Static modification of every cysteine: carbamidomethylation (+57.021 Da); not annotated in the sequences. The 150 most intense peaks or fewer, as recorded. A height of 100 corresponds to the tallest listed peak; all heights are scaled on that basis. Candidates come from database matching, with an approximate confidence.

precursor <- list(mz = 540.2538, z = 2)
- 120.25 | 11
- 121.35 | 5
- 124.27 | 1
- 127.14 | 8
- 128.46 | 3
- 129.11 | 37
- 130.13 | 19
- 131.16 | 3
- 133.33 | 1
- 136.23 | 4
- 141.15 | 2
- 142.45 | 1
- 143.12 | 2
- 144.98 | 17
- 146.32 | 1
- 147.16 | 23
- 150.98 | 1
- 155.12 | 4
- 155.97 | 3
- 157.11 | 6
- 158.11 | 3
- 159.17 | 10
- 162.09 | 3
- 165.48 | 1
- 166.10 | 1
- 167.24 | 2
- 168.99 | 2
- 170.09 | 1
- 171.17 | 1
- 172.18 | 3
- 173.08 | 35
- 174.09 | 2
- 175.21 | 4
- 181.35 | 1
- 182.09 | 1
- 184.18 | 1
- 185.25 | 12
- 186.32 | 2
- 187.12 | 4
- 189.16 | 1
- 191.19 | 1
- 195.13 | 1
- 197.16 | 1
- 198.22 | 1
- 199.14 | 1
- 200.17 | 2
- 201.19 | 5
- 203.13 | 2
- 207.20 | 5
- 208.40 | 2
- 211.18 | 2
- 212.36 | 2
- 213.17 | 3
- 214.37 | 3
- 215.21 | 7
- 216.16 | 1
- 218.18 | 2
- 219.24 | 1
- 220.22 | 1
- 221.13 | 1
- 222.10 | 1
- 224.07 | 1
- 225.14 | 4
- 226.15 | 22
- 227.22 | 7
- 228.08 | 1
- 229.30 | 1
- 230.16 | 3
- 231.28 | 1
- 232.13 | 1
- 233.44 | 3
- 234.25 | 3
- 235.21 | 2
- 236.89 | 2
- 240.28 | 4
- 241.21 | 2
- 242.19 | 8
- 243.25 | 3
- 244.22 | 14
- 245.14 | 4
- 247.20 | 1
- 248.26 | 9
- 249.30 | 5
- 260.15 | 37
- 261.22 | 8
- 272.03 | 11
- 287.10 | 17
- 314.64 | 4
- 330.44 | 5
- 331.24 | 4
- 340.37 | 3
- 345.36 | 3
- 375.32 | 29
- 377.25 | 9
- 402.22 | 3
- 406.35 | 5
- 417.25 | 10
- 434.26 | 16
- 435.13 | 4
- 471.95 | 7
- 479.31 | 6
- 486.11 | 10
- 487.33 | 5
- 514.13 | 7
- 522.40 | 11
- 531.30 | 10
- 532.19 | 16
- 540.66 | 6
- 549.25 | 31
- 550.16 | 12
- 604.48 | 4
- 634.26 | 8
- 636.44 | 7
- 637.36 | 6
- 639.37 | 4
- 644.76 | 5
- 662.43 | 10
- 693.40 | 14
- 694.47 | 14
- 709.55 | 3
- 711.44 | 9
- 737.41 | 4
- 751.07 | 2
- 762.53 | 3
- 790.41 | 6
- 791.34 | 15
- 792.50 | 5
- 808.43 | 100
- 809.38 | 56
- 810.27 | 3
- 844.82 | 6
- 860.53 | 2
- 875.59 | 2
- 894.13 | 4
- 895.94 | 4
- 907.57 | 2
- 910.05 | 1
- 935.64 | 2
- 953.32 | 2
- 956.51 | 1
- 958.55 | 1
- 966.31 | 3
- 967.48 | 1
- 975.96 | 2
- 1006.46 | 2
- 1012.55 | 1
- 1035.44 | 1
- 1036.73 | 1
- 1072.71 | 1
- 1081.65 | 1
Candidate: DGVDGNFDIK
Match confidence: 99%
Other contenders: nothing close
Molecular formula: C46H70N12O18 | Calculated mass: 1078.4931 Da | Bond coverage: 8 of 9 | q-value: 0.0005 | Measured neutral mass: 1078.493 Da
Peaks accounted for: 808.43: y7; 809.38: y7 iso1; 260.15: y2; 129.11: y1-H2O; 173.08: b2; 375.32: y3; 147.16: y1; 144.98: a2; 791.34: y7-NH3; 693.40: y6; 244.22: a3; 120.25: imm F; 272.03: b3; 522.40: y4; 531.30: prec-H2O++; 242.19: y2-H2O; 636.44: y5; 790.41: y7-H2O; 792.50: y7-NH3 iso1; 155.12: b2-H2O

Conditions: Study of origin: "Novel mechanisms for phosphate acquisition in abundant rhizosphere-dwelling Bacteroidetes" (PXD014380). Taxonomy: Flavobacterium sp. 316. Cultures in Minimal A medium (glucose) with 1.4 mM or 50 µM KH2PO4, harvested mid-exponential (~18 h); tryptic peptides, nanoLC reversed phase C18 (PepMap), Orbitrap Fusion, HCD with ion trap MS2, label-free quantification (MaxQuant). Experimental condition: strain: DSM2064 (UW101); treatment: phosphate replete; dose: 1.4 mM KH2PO4; medium: Minimal A medium with glucose. Cleaved with trypsin. Run on Orbitrap Fusion ETD. Fragments were measured at unit resolution, so match them within 0.5 m/z.